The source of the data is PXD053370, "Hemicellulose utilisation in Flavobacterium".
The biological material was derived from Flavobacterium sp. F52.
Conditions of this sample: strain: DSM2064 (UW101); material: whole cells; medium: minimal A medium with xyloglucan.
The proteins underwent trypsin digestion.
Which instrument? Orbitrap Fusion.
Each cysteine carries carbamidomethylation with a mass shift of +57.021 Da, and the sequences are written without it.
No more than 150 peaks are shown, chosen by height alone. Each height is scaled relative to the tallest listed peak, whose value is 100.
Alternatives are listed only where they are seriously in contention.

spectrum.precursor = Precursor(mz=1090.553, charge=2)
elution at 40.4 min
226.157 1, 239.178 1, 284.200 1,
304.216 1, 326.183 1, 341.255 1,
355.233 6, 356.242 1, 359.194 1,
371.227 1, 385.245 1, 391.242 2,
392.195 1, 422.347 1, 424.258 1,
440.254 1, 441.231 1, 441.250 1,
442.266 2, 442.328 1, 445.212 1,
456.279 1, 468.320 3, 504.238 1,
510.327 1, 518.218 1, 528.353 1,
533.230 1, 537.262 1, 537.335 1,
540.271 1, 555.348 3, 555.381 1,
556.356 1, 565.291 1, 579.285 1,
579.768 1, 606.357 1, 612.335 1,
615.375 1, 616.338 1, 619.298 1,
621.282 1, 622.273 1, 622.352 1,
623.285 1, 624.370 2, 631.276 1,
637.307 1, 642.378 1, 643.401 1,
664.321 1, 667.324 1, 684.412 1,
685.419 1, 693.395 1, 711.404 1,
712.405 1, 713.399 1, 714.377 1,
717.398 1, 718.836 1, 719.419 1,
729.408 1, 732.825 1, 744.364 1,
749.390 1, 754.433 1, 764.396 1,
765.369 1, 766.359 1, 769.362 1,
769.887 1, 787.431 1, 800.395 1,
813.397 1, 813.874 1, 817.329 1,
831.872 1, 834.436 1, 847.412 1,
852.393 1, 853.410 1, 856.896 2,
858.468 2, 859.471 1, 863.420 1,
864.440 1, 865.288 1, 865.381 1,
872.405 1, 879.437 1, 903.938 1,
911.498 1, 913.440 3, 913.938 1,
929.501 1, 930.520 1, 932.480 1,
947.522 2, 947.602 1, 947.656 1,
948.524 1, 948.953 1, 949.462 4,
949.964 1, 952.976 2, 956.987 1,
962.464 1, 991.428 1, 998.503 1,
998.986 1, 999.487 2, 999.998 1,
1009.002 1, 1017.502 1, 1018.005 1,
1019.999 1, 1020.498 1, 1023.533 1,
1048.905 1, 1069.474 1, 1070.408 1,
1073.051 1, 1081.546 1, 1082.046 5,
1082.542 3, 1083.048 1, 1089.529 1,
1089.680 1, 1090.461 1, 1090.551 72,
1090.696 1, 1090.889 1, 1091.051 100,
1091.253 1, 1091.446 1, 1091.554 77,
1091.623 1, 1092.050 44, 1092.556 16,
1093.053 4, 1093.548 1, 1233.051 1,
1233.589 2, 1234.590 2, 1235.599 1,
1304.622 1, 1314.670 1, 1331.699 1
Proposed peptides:
- AIVALSSSFAPFHSVENFEK (99%)
Mods: none
Monoisotopic mass: 2179.0950 Da
Assignments: 284.200 (b3); 355.233 (b4); 359.194 (ALSS internal); 371.227 (VALS internal); 468.320 (b5); 537.262 (y4); 537.335 (b6-H2O); 555.348 (b6); 556.356 (b6 isotope); 624.370 (b7-H2O); 642.378 (b7); 711.404 (b8-H2O); 712.405 (b8-H2O isotope); 729.408 (b8); 765.369 (y6); 813.397 (y14^2+); 852.393 (y7); 856.896 (y15^2+); 858.468 (b9-H2O); 859.471 (b9-H2O isotope); 879.437 (b17^2+); 913.440 (y16^2+); 913.938 (y16^2+ isotope); 929.501 (b10-H2O); 947.522 (b10); 948.524 (b10 isotope); 948.953 (y17^2+); 952.976 (b18^2+); 998.503 (y18^2+); 1009.002 (b19-NH3^2+); 1017.502 (b19^2+); 1018.005 (b19^2+ isotope); 1081.546 (parent-H2O^2+); 1082.046 (parent-NH3^2+); 1082.542 (parent-NH3^2+ isotope); 1083.048 (parent-NH3^2+ 2nd isotope); 1090.551 (parent^2+); 1091.051 (parent^2+ isotope); 1091.554 (parent^2+ 2nd isotope); 1092.050 (parent^2+ 3rd isotope); 1233.589 (y10); 1234.590 (y10 isotope); 1235.599 (y10 2nd isotope); 1304.622 (y11)